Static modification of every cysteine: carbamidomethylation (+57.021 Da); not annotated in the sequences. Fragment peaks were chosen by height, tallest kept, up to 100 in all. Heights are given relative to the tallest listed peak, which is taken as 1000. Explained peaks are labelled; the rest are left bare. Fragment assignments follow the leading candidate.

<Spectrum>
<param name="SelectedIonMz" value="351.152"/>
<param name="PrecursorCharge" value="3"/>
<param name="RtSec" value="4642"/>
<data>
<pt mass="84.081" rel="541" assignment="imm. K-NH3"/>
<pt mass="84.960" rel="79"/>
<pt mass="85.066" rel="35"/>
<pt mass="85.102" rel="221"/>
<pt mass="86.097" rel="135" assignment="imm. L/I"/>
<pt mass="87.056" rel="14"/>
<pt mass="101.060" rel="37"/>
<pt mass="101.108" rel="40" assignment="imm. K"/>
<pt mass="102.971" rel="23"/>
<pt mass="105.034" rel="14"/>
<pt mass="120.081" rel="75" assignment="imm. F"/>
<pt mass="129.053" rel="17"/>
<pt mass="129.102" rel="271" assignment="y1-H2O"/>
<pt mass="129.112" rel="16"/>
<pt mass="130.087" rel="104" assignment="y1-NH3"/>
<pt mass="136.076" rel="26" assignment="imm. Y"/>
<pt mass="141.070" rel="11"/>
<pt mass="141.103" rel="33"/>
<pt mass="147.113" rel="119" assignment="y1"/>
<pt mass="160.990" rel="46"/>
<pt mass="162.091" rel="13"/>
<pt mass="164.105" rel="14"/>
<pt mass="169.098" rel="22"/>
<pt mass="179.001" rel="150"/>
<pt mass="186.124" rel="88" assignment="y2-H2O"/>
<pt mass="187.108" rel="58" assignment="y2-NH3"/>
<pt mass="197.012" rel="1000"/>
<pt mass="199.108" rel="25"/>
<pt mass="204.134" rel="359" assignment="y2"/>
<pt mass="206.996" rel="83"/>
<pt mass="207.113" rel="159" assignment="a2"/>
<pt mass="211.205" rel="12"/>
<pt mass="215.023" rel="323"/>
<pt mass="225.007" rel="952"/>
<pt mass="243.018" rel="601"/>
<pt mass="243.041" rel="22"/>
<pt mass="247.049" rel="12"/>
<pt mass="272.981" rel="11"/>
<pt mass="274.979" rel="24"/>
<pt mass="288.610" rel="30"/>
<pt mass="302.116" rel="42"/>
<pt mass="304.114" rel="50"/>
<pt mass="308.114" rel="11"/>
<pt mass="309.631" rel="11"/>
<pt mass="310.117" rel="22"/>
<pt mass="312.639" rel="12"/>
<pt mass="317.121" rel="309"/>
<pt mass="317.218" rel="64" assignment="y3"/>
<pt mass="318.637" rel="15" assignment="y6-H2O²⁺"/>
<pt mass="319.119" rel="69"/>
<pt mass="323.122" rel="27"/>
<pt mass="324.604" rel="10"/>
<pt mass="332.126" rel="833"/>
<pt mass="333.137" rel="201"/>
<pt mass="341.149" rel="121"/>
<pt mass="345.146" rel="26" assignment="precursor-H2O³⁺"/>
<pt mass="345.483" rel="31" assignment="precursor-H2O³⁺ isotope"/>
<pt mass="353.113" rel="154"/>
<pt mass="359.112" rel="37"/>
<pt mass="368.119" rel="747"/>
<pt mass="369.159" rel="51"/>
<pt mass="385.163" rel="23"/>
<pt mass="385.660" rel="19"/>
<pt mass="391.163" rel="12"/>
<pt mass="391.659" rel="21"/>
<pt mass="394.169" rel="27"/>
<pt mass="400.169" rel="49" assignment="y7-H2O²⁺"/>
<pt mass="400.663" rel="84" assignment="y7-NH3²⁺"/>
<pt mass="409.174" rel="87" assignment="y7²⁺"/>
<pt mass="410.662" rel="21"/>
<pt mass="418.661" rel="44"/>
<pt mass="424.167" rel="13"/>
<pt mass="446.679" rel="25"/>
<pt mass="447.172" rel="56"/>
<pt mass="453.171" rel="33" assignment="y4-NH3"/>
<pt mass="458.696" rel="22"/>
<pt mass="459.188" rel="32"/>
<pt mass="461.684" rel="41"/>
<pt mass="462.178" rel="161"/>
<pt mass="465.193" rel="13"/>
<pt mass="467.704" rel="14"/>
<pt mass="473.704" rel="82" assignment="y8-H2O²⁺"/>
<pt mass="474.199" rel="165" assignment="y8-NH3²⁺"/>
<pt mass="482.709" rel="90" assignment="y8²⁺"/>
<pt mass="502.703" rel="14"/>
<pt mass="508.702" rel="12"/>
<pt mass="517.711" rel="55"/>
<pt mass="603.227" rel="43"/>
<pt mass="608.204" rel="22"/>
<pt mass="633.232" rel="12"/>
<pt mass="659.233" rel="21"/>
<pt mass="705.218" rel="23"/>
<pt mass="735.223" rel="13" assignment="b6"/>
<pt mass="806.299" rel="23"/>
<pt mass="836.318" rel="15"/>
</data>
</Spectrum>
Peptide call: SFYSPDIGK plus a calcium ion in place of two protons (+37.947 Da), site not determined
Confidence in the match: fairly high
Observed mass: 1050.434 Da

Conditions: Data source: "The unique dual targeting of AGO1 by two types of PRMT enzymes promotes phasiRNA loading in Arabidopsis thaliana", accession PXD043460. The analysed material came from Arabidopsis thaliana. enzyme=trypsin. Instrument: Q Exactive.